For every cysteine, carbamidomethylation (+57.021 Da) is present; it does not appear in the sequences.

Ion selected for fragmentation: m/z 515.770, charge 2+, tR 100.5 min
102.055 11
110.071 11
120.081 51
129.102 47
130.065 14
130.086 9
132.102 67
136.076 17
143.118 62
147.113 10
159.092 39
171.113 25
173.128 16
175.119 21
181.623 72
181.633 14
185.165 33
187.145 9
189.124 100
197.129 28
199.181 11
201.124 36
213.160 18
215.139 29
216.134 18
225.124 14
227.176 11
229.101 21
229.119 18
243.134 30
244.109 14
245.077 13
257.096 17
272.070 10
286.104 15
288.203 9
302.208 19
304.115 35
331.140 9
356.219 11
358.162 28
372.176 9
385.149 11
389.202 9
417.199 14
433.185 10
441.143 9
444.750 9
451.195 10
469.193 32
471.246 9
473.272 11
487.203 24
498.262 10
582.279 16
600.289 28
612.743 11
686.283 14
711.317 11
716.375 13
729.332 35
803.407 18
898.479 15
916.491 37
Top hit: ELEDLELGI [likely, 65%]; or ELEDLELGL [long shot, 30%]
Fragment matches for the first candidate:
ion	m/z
a1	102.055
y1	132.102
y2-H2O	171.113
y2	189.124
a2	215.139
b2-H2O	225.124
b2	243.134
y3	302.208
internal-LEL	356.219
internal-LED	358.162
b3	372.176
b4-H2O	469.193
internal-LEDL	471.246
b4	487.203
b5-H2O	582.279
b5	600.289
b6-H2O	711.317
b6	729.332

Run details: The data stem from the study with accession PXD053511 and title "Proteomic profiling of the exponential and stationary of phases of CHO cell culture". Sample from Cricetulus griseus. Recorded for this sample: strain: CHO-K1GS (non-antibody producing); material: cell pellet; medium: CD FortiCHO with 4 mM L-glutamine; treatment: cycloheximide before harvest; dose: 100 µg/ml for 5 min; time: 96 h (exponential phase). Digestion: trypsin. Mass spectrometer: Orbitrap Eclipse. Fragmentation method: HCD.